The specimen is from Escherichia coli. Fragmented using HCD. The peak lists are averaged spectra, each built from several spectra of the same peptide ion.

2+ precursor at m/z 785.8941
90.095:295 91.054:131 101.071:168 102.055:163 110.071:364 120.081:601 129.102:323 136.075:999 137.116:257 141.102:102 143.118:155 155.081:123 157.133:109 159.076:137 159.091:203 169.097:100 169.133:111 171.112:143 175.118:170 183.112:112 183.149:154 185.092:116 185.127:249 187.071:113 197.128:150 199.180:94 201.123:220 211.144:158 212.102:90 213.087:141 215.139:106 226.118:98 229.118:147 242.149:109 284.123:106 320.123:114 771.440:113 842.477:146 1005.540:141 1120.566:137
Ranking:
  SSYLDYAMSVIVGR(+10.01) (prob. 90%)
Mods: a heavy SILAC label on R14 | Elemental formula: C63[13C]6H109N13[15N]4O22S | Order taken from the database: S1-L4, M8-V12
Assigned peaks:
y1	185.127
y2	242.149
y7	771.440
y8	842.477
y9	1005.540
y10	1120.566
b3-H2O	320.123
imm(Y)	136.075